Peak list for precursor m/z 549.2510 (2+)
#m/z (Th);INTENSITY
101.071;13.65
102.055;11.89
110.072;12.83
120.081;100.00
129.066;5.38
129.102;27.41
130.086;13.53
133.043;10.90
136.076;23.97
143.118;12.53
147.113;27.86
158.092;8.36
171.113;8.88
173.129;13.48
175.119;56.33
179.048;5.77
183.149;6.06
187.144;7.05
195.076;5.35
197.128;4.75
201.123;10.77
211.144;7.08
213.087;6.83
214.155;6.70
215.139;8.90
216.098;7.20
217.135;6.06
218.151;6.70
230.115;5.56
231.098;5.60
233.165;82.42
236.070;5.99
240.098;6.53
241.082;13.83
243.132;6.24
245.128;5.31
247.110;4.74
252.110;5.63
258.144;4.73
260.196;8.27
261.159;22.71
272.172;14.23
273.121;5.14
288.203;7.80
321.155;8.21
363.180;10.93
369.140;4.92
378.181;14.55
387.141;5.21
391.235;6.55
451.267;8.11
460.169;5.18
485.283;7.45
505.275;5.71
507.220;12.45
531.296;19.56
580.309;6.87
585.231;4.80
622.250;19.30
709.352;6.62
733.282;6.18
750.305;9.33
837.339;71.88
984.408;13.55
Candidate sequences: {"LFSQDEC[+57.0215]AK": "very strong"}
Formula: C46H72N12O17S | Calculated monoisotopic mass: 1096.4859 Da | Bonds covered: 8 of 8 | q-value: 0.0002 | Protein match: RNA demethylase ALKBH5 (ALKBH5, Q6P6C2) | Residues: 94-102 | Measured neutral mass: 1096.487 Da
Annotation: 147.113 is y1, 218.151 is y2, 378.181 is y3, 507.220 is y4, 622.250 is y5, 750.305 is y6, 837.339 is y7, 984.408 is y8, 261.159 is b2, 129.102 is y1-H2O, 130.086 is y1-NH3, 201.123 is y2-NH3, 733.282 is y6-NH3, 233.165 is a2, 216.098 is internal-SQ, 460.169 is internal-SQDE, 101.071 is imm(Q), 102.055 is imm(E), 120.081 is imm(F), 133.043 is imm(C(cam))

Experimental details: Organism: Homo sapiens. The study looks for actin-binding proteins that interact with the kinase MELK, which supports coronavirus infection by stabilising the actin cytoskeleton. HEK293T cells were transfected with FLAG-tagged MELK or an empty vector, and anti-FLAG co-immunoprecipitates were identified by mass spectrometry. Sample details: strain: HEK293T; material: cell lysate; extract: anti-FLAG immunoprecipitate, 3×FLAG peptide eluate; time: 48 h after transfection. The peptides result from digestion with trypsin. MS instrument: Q Exactive HF | fragmentation: HCD.